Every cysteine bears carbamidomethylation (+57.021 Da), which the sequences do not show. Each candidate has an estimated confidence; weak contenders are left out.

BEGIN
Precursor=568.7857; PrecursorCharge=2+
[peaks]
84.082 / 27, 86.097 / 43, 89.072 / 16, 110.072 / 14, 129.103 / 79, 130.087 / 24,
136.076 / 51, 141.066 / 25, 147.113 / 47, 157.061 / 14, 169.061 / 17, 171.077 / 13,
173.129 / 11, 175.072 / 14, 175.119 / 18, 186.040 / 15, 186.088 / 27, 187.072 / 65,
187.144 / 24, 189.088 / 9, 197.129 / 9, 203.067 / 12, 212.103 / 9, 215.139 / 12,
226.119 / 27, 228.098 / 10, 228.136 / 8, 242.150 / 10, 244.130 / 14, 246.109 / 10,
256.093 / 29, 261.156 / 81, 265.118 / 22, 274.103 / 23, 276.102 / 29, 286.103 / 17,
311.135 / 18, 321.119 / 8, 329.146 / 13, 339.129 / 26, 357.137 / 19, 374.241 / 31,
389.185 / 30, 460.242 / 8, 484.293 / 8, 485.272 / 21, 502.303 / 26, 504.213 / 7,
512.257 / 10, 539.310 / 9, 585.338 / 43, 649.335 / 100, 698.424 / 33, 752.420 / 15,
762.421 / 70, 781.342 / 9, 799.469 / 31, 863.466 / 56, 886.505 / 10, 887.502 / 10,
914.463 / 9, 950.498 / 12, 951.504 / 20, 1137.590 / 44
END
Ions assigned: 147.113 (y1), 261.156 (y2), 374.241 (y3), 502.303 (y4), 649.335 (y5), 762.421 (y6), 863.466 (y7), 950.498 (y8), 187.072 (b2), 274.103 (b3), 129.103 (y1-H2O), 130.087 (y1-NH3), 244.130 (y2-NH3), 485.272 (y4-NH3), 585.338 (y5-CH4SO), 698.424 (y6-CH4SO), 799.469 (y7-CH4SO), 886.505 (y8-CH4SO), 169.061 (b2-H2O), 256.093 (b3-H2O), 357.137 (b4-H2O), 246.109 (a3), 171.077 (int. ST-H2O), 175.072 (int. N[Deamidated]S-CO), 187.144 (int. TI-CO), 189.088 (int. ST), 197.129 (int. TI-H2O), 203.067 (int. N[Deamidated]S), 215.139 (int. TI), 228.136 (int. LN), 242.150 (int. QL), 276.102 (int. M[Oxidation]Q), 389.185 (int. IM[Oxidation]Q), 84.082 (imm(K-NH3)), 86.097 (imm(L/I)), 887.502 (y8-CH4SO isotope)
Match: AN[Deamidated]STIM[Oxidation]QLNK
Confidence: near certain
Close rivals: none close
Modifications: deamidation on N2 and oxidation on M6
Elemental formula: C46H81N13O18S
Precursor error: +2.2 ppm
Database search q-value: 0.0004
Source protein: Pyruvate carboxylase (SMACR_05967, A0A8S8ZUM7)
Location: 31-40

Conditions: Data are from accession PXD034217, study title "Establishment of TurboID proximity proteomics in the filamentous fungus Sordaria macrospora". The sample is from Sordaria macrospora. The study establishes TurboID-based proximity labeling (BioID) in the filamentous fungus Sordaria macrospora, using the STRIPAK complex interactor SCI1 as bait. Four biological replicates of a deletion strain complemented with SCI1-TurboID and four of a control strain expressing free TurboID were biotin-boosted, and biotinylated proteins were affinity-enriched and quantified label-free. Sample details: material: mycelium; medium: Sordaria Westergaard's medium with 50 nM biotin and 40 mg/L arginine; time: 4 days growth; treatment: biotin boost 10 µM, 30 min; extract: biotin affinity purification (Strep-Tactin). Proteins were proteolysed with trypsin. The peptides were measured on Q Exactive HF. Fragment m/z values are singly charged equivalents where a charge could be assigned, and as recorded otherwise.